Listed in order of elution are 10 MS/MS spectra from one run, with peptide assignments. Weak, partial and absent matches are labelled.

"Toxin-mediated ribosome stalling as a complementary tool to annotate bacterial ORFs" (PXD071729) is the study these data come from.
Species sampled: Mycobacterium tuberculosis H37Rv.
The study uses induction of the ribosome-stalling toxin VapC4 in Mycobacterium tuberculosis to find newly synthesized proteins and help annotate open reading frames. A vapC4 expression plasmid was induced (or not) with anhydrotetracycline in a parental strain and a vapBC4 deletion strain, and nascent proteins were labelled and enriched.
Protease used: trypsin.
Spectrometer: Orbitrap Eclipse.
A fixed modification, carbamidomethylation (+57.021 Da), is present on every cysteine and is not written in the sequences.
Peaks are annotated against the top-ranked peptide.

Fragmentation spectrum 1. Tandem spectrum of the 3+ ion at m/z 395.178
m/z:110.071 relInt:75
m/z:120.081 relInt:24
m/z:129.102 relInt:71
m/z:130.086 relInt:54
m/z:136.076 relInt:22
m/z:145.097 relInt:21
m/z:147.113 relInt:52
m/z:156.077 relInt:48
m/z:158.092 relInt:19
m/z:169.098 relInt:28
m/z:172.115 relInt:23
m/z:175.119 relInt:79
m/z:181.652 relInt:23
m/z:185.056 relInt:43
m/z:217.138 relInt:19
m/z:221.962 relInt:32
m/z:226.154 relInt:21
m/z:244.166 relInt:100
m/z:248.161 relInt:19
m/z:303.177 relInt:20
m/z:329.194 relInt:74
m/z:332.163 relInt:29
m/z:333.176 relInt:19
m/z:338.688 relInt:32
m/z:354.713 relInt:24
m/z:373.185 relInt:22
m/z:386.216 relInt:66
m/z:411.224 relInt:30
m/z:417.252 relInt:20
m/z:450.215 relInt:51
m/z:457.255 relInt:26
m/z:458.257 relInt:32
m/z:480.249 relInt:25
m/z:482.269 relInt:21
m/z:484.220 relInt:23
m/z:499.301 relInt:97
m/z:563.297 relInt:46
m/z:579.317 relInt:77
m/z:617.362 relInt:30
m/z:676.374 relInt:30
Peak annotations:
ion	m/z
imm. H	110.07
imm. F	120.08
y1-H2O	129.10
y1-NH3	130.09
imm. Y	136.08
y1	147.11
y3	333.18
y6 2+	373.19
y4	480.25
Hits: {"GAM(ox)YHQFADK": 0.90}

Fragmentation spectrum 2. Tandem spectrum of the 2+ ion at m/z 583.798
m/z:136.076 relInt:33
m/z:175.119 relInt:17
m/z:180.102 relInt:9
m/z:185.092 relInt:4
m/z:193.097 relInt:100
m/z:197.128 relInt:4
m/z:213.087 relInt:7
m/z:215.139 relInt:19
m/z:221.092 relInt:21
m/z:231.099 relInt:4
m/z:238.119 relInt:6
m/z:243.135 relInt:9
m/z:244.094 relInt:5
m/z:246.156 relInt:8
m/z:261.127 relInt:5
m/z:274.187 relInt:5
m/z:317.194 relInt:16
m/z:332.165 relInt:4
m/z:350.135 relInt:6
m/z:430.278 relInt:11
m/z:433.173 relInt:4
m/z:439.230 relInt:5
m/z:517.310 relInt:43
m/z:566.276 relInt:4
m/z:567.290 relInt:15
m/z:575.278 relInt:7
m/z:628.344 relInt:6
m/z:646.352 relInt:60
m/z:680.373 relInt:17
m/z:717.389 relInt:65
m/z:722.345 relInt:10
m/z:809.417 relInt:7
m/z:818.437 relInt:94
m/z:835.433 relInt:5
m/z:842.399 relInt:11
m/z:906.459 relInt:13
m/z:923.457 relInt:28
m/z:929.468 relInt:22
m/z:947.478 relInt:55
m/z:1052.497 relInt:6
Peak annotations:
ion	m/z
imm. Y	136.08
b2-CH4SO	197.13
b2	261.13
b3	332.17
prec-NH3 2+	575.28
y8	722.35
y9	835.43
y10	906.46
Hits: {"IM(ox)AIGGGYGPSK": 0.70}
Likely co-fragmented peptide: GYETAESLAAR, charge 2, m/z 584.29; its peaks: y1 175.12, b2 221.09, y2 246.16, y3 317.19, b3 350.14, y4 430.28, y5 517.31, y6 646.35, y7 717.39, y8 818.44, y9 947.48

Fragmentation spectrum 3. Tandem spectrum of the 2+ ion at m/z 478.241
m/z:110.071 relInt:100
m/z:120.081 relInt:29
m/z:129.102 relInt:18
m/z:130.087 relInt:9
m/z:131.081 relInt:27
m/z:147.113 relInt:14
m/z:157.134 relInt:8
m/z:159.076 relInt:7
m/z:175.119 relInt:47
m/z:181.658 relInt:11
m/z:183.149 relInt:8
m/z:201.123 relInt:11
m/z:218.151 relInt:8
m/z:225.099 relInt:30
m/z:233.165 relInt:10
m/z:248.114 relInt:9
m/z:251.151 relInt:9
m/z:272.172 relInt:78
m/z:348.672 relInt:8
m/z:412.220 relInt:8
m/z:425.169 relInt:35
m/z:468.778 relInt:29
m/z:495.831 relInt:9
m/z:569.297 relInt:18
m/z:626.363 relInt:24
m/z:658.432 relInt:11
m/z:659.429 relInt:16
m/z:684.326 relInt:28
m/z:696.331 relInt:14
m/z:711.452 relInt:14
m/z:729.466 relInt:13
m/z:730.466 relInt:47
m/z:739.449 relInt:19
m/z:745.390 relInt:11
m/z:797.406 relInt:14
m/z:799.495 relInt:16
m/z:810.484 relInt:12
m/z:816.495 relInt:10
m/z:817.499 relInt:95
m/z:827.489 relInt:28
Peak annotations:
ion	m/z
imm. H	110.07
a2	131.08
b2	159.08
y1	175.12
y4	569.30
y5	684.33
y6	797.41
Hits: {"SALDAWHR": 0.98}

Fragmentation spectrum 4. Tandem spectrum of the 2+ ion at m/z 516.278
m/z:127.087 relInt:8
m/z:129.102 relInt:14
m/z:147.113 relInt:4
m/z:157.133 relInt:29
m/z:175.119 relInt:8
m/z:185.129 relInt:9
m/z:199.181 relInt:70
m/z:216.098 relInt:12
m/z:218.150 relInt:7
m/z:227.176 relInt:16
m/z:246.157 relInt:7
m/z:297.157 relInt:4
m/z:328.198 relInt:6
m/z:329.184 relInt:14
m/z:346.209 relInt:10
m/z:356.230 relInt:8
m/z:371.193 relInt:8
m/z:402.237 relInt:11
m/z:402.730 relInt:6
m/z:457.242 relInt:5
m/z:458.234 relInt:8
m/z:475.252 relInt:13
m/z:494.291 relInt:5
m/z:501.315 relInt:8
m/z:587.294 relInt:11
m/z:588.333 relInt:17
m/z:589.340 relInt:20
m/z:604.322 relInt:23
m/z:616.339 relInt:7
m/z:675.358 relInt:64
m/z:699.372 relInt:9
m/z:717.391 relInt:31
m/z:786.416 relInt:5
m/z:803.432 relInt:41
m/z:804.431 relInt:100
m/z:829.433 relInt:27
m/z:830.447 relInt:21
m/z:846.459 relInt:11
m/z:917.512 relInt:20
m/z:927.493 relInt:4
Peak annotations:
ion	m/z
y1	175.12
b3-H2O	297.16
y3-NH3	328.20
y5	501.32
y6	616.34
y7	717.39
y9	917.51
Hits: {"NSITDVGGIR": 0.80, "NISTDVGGIR": 0.10}
Likely co-fragmented peptide: LLSQLEQAK, charge 2, m/z 515.30; its peaks: y1 147.11, y2 218.15, b2 227.18, y3 346.21, y4 475.25, y5 588.33, y7 803.43

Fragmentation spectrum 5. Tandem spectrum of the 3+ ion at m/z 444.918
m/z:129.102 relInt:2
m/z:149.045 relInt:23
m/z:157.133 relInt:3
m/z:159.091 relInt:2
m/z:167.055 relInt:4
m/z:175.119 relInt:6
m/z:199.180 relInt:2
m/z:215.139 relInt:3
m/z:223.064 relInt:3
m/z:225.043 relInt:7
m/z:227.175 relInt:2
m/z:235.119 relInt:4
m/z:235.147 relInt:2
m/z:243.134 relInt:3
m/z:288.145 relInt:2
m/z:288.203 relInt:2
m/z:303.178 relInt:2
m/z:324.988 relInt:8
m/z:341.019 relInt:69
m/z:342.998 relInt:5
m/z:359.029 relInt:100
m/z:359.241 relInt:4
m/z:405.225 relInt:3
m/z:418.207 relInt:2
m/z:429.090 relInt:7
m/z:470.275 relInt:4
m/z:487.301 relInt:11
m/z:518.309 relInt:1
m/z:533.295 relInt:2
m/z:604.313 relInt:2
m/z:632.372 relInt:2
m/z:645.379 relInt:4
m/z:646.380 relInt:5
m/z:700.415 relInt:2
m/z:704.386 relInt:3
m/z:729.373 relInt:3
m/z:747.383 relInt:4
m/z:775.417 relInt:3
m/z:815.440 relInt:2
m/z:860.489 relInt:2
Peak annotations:
ion	m/z
y1	175.12
b2	235.12
b3-H2O	288.15
y2	288.20
y3	359.24
b4	405.23
y4-NH3	470.28
y4	487.30
b5	518.31
y7	700.42
b8-H2O	729.37
b8	747.38
y8	815.44
Hits: {"HPAVIDGGVQALR": 0.90}

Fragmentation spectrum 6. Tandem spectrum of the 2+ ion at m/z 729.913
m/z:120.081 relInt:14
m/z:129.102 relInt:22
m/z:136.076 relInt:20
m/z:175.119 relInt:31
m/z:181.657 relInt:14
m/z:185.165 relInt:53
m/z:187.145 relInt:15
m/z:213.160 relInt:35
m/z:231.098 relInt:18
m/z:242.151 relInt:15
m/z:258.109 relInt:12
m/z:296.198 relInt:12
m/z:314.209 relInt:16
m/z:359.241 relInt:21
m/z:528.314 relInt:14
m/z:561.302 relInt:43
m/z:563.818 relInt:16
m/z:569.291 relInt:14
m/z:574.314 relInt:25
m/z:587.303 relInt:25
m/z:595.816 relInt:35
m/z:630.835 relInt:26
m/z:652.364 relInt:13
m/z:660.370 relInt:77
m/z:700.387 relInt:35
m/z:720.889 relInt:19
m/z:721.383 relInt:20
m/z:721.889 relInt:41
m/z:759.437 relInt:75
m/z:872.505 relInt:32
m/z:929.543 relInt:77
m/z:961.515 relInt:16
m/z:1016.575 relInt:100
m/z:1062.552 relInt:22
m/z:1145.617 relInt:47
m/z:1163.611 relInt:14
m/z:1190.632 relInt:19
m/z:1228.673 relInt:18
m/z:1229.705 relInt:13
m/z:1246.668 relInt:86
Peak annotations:
ion	m/z
y1	175.12
a2	185.17
b2	213.16
int TE	231.10
b3-H2O	296.20
b3	314.21
y3	359.24
y5	561.30
b6-H2O	569.29
b6	587.30
y6	660.37
b7	700.39
y7	759.44
y9	929.54
y10	1016.58
y11	1145.62
y12	1246.67
Hits: {"VLTESGLVVSDALR": 0.99}

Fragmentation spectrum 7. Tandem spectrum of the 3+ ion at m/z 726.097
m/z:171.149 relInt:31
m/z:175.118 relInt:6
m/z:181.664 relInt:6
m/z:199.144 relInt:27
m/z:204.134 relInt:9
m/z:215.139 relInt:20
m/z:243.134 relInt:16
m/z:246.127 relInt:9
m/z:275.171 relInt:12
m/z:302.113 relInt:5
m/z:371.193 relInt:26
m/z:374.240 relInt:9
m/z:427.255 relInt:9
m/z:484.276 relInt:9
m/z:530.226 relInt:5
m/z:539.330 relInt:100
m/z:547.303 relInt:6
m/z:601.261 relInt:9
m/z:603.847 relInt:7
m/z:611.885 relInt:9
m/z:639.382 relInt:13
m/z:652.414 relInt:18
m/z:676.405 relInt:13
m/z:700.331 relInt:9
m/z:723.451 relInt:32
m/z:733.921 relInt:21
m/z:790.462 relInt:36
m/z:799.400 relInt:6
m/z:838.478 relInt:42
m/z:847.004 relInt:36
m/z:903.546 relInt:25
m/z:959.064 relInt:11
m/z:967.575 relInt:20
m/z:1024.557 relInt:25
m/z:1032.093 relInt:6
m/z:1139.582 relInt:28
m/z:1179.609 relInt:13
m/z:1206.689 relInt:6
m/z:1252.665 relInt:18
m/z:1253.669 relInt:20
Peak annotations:
ion	m/z
y2	204.13
a2	215.14
b2	243.13
y3	275.17
b3	371.19
y4	374.24
b4	484.28
y11 2+	611.89
y12 2+	676.41
y13 2+	733.92
y14 2+	790.46
y15 2+	847.00
y16 2+	903.55
y17-NH3 2+	959.06
y17 2+	967.58
y18 2+	1032.09
Hits: {"LEQLLLDEQRPIQLIVAGK": 0.99}
Likely co-fragmented peptide: VVLDWDALPPVAR, charge 2, m/z 725.91; its peaks: y1 175.12, b2 199.14, b4 427.26, y5 539.33, y6 652.41, y7 723.45, b7 799.40, y8 838.48, y9 1024.56, y10 1139.58, y11 1252.67

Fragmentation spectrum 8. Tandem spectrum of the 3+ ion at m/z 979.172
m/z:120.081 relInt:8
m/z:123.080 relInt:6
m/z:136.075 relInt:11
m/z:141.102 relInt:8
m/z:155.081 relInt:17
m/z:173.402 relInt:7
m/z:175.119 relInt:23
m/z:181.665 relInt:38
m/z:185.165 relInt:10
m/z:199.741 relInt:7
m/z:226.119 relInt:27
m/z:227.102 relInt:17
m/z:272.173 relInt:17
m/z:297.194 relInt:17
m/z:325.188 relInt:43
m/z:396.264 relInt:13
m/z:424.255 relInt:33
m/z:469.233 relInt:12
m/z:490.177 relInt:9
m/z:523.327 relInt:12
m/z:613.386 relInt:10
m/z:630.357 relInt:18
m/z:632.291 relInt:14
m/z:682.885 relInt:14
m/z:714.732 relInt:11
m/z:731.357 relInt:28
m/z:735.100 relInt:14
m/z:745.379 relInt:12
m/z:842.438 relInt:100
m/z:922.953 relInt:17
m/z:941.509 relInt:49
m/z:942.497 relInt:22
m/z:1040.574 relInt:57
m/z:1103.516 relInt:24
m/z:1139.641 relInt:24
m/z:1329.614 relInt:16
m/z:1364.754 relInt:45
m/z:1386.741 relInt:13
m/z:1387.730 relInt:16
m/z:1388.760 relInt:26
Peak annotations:
ion	m/z
imm. F	120.08
int GP	155.08
y1	175.12
int PGA	226.12
int PE	227.10
int PGAV	325.19
int PGAVV	424.26
int PELE	469.23
int PGAVVV	523.33
y5	630.36
b6	632.29
y13 2+	682.89
b7	731.36
y6	745.38
y7	842.44
y8	941.51
y9	1040.57
b11	1103.52
y10	1139.64
b13	1329.61
y13	1364.75
Hits: {"VFGPCAVGSLDPELEPGAVVVPDQLVDR": 0.90}

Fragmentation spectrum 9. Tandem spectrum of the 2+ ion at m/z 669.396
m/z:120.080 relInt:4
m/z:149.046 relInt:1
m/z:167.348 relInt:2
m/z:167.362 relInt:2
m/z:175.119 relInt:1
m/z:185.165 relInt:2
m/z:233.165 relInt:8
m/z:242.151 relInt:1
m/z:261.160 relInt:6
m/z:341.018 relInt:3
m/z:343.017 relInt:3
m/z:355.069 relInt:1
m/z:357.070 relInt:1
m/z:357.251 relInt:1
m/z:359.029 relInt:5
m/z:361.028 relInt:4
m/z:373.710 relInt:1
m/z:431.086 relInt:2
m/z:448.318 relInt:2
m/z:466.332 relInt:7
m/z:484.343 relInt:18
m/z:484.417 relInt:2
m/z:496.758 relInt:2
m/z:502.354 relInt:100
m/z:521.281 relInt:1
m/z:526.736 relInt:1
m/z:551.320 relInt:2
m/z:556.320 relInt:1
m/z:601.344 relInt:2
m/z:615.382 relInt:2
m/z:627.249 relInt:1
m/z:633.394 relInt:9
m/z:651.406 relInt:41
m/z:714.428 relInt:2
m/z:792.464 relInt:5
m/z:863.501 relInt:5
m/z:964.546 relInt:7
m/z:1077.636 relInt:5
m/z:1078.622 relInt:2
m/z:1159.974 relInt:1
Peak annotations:
ion	m/z
imm. F	120.08
a2	233.17
b2	261.16
y5	551.32
y8	792.46
y9	863.50
y10	964.55
y11	1077.64
Hits: {"FLLTAGAIGSLFK": 0.90}

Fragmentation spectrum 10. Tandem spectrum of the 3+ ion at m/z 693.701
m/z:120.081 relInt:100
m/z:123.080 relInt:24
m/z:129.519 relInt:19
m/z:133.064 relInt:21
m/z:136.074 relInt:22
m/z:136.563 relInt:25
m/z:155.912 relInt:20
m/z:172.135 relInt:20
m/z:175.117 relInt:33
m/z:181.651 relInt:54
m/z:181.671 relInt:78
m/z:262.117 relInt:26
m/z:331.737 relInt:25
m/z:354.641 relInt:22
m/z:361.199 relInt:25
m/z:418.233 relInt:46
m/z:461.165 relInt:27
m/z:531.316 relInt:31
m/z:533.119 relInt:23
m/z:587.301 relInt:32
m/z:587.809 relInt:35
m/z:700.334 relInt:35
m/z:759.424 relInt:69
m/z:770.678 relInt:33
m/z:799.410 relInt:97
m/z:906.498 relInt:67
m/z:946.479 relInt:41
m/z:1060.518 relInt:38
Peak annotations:
ion	m/z
imm. F	120.08
y4	418.23
y5	531.32
b10 2+	587.30
b6	700.33
y7	759.42
b7	799.41
y8	906.50
b8	946.48
b9	1060.52
Hits: {"SNVRDQVFNLFEVLGVDK": 0.90}